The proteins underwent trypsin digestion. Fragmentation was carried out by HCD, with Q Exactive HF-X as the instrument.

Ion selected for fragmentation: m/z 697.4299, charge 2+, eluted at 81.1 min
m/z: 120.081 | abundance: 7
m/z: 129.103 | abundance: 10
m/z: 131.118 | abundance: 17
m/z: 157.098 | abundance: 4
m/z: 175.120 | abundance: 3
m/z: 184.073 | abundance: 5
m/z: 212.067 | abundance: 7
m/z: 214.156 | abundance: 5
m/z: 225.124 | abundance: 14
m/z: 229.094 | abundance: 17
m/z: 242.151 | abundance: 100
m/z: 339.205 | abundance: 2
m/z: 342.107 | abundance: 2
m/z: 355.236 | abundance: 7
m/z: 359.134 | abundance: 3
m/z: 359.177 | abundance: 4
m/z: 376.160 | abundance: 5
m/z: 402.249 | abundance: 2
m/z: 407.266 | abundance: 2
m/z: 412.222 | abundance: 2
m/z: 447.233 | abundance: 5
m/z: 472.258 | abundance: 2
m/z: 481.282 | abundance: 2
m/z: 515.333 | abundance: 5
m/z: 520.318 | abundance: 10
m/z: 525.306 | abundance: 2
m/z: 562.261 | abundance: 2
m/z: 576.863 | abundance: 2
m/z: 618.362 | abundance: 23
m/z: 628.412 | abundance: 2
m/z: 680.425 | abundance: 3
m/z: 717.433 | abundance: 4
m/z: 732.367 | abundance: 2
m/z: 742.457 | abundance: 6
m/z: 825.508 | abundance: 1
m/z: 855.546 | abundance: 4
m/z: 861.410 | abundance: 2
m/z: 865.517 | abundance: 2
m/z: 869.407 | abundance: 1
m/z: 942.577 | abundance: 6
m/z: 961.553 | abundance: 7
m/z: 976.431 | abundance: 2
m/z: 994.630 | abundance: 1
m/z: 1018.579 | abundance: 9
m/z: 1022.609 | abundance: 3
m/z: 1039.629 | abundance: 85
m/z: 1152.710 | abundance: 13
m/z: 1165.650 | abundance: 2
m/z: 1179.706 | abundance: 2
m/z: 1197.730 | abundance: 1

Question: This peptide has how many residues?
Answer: The peptide is 12 residues long.

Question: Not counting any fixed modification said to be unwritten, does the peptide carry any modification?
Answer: Nope.

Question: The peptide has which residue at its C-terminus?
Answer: Arginine [R].

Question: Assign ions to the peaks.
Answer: y1 = 175.120, y3 = 402.249, y4 = 515.333, y5 = 628.412, y6 = 742.457, y7 = 855.546, y8 = 942.577, y9 = 1039.629, y9(2+) = 520.318, y10 = 1152.710, y10(2+) = 576.863, b2 = 242.151, b3 = 355.236, y9-NH3 = 1022.609, b2-NH3 = 225.124, a2 = 214.156, int. QIP = 339.205, int. PSLN = 412.222, int. PSLNI = 525.306

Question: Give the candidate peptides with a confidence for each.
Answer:
* LQIPSLNIIQVR	very strong, 99%

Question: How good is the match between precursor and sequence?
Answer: Computed m/z 697.4299, giving 0.0 ppm error.

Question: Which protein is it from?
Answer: Pyridoxal 5'-phosphate synthase subunit PDX2 (PDX2, Q8IIK4), residues 25 to 36.